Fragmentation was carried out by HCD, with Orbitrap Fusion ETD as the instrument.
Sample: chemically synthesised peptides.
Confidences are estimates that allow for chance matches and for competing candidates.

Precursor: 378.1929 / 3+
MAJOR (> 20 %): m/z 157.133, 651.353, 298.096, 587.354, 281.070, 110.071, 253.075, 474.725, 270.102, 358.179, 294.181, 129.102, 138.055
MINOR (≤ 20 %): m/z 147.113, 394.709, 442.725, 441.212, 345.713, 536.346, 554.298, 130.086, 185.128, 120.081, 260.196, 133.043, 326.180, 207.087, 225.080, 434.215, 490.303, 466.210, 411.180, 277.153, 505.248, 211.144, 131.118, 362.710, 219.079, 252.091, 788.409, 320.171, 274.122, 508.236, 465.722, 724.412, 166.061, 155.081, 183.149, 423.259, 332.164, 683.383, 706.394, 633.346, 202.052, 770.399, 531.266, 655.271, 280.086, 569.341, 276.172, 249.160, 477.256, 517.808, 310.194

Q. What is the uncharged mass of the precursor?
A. The expression (m/z − 1.00728) × 3 evaluates to 1131.557 Da.

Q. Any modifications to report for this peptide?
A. Yes, list carbamidomethylation on C3 and oxidation on M7.

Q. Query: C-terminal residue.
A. Lysine, written K.

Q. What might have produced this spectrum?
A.
* AIC[+57.0215]HPLM[+15.9949]FK, probability 99%

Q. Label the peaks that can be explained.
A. 110.071 imm. H | 120.081 imm. F | 129.102 y1-H2O | 130.086 y1-NH3 | 133.043 imm. C(cam) | 147.113 y1 | 157.133 a2 | 183.149 internal PL-CO | 185.128 b2 | 211.144 internal PL | 270.102 internal C[+57.0215]H-CO | 274.122 internal IC[+57.0215] | 276.172 y2-H2O | 277.153 y2-NH3 | 294.181 y2 | 298.096 internal C[+57.0215]H | 326.180 y5(2+) | 358.179 internal PLM[+15.9949] | 362.710 y6-CH4SO(2+) | 394.709 y6(2+) | 411.180 internal IC[+57.0215]H | 441.212 y3 | 442.725 y7-CH4SO(2+) | 466.210 y7-NH3(2+) | 474.725 y7(2+) | 490.303 y4-CH4SO | 505.248 internal PLM[+15.9949]F | 508.236 internal IC[+57.0215]HP | 531.266 y8(2+) | 554.298 y4 | 587.354 y5-CH4SO | 651.353 y5 | 724.412 y6-CH4SO | 788.409 y6

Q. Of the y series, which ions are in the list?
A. y1, y2, y3, y4, y5, y6, y7 and y8.

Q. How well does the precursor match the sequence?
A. The m/z calculates to 378.1929, so the error is 0.0 ppm.

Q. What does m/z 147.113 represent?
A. The identity of the m/z 147.113 peak is y1: the last residue (K), charge 1+.

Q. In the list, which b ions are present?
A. b2.